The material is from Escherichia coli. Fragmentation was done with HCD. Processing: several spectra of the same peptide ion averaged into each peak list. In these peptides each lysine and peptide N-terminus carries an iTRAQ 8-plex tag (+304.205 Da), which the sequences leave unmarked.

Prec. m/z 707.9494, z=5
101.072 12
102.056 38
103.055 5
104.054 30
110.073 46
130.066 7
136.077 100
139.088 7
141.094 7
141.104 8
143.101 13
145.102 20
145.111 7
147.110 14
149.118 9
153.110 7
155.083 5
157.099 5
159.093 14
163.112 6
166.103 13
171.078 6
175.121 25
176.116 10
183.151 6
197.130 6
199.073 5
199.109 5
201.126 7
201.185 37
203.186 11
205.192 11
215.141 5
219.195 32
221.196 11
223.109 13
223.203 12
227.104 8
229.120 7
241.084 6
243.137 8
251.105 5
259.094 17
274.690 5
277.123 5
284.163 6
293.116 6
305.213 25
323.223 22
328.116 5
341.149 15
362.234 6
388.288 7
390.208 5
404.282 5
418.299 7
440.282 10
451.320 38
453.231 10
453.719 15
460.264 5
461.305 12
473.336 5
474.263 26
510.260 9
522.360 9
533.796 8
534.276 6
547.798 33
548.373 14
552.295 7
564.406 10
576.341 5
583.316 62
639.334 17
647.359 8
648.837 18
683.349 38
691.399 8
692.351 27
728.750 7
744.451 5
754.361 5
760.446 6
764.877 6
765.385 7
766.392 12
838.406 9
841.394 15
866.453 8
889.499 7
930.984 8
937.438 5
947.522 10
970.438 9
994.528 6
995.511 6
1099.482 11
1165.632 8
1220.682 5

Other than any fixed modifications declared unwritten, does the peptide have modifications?
No, none.

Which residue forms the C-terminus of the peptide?
Arginine, written R.

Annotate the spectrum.
102.056: immonium E; 104.054: immonium M; 136.077: immonium Y; 175.121: y1; 201.126: int. SL; 215.141: int. LE-CO; 223.109: int. SY-CO; 229.120: int. DL; 241.084: int. EE-H2O; 243.137: int. LE; 251.105: int. SY; 259.094: int. EE; 277.123: int. EF; 293.116: int. YE; 305.213: cleaved tag; 453.231: y3; 474.263: b5^2; 547.798: b6^2; 552.295: y4; 576.341: b2; 583.316: b7^2; 639.334: y5; 648.837: b8^2; 683.349: b9-H2O^2; 691.399: int. KEE; 692.351: b9^2; 754.361: y6; 764.877: b10-H2O^2; 765.385: b10-H2O^2 M+1; 766.392: y10^2; 838.406: b11^2; 841.394: y7; 866.453: y12^2; 930.984: y13^2; 937.438: b13-H2O^2; 947.522: b5; 970.438: y8; 995.511: y14^2; 1099.482: y9; 1165.632: b7

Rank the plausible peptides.
RDLEEFAMSYEESLKEESDSVFMR
Probability: 99%

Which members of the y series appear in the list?
y1, y3, y4, y5, y6, y7, y8, y9, y10, y12, y13 and y14.

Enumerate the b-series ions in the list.
b2, b5, b6, b7, b8, b9 and b11.

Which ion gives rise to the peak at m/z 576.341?
mz=576.341; ion=b2; description=the first 2 residues (RD), charge 1+

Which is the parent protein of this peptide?
Uncharacterized protein YbeL (ybeL, P0AAT9), residues 57 to 80.